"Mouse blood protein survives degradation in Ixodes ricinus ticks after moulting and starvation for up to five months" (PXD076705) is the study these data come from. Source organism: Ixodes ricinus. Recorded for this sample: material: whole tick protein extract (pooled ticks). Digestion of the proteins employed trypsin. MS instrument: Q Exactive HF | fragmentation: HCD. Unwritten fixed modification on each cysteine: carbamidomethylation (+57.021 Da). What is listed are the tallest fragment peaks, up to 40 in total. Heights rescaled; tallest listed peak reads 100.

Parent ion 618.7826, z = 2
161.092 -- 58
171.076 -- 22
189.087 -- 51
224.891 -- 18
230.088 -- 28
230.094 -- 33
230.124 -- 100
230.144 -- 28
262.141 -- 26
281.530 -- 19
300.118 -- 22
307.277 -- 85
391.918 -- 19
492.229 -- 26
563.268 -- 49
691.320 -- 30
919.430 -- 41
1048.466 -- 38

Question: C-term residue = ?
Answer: Residue: lysine (K).

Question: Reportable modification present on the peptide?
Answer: No, there is none to report.

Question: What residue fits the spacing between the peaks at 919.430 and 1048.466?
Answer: Measured gap 129.036 versus residue mass 129.043: a match to glutamate (E).

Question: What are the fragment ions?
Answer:
m/z 262.141: y2
m/z 492.229: y4
m/z 563.268: y5
m/z 691.320: y6
m/z 919.430: y8
m/z 1048.466: y9
m/z 189.087: b2
m/z 171.076: b2-H2O
m/z 300.118: b3-H2O
m/z 161.092: a2

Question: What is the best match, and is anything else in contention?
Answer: TSEDLQATEDK (confidence 99%)

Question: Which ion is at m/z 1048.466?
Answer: mz=1048.466; ion=y9; description=the last 9 residues (EDLQATEDK), charge 1+

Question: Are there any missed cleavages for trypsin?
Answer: None were missed.

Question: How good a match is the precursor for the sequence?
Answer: The expected m/z is 618.7831, making the error -0.9 ppm.

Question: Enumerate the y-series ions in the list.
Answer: y2, y4, y5, y6, y8 and y9.